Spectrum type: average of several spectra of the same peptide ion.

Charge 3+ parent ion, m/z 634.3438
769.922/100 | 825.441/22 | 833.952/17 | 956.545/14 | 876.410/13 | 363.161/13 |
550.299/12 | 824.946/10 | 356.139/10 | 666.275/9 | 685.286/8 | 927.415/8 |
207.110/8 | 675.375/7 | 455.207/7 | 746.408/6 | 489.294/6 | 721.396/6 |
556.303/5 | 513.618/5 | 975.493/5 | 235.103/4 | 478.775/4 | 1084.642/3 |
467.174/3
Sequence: SFQPEEVKPIAWAVATK
Estimated probability: 0.99
Other contenders: none in contention
Elemental formula: C89H137N21O25; Calculated monoisotopic mass: 1900.0094 Da
Ion assignments: 769.922 y14²⁺, 825.441 y15-NH3²⁺, 833.952 y15²⁺, 956.545 y9, 363.161 b3, 824.946 y15-H2O²⁺, 356.139 int(PEE), 207.110 a2, 675.375 y6, 455.207 int(PEEV), 746.408 y7, 489.294 y5, 721.396 y13²⁺, 556.303 y15³⁺, 513.618 y14³⁺, 235.103 b2, 478.775 y9²⁺, 1084.642 y10

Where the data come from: Organism of origin: Zea mays. Tandem mass spectra were obtained by CID.